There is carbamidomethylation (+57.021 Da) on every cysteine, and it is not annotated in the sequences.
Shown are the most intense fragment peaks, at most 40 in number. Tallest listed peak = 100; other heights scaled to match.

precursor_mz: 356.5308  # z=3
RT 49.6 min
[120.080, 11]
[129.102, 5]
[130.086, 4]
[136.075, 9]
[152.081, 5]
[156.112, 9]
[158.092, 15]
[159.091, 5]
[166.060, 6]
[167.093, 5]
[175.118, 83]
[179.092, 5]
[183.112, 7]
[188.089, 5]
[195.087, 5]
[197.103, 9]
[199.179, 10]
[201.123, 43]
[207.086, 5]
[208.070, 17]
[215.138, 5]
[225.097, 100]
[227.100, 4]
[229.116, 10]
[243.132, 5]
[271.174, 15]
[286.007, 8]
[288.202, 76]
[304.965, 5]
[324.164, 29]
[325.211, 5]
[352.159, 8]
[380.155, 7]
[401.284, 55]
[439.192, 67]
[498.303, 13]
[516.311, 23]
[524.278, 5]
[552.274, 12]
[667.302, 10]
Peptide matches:
  SHVDLDLLR (99%)
Modified residues: none
Molecular formula: C46H78N14O15
Matched intensity: 80%
Backbone bonds with an ion: 7 of 8
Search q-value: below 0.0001
Protein: ATP-dependent RNA helicase TDRD9 (Tdrd9, Q14BI7)
Precursor neutral mass: 1066.571 Da
Stretches of unproven order: S1-H2
Interpreted peaks: 175.118: y1 | 288.202: y2 | 401.284: y3 | 516.311: y4 | 225.097: b2 | 324.164: b3 | 439.192: b4 | 552.274: b5 | 667.302: b6 | 158.092: y1-NH3 | 271.174: y2-NH3 | 498.303: y4-H2O | 207.086: b2-H2O | 197.103: a2 | 524.278: a5 | 201.123: internal DL-CO | 229.116: internal DL | 352.159: internal HVD

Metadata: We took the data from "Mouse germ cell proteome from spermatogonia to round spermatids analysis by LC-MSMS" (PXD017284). Taxonomy: Mus musculus. The sample: material: male germ cells; fraction: fraction 1. For digestion, trypsin was used. The mass spectrometer used was Q Exactive HF, with HCD as the fragmentation method.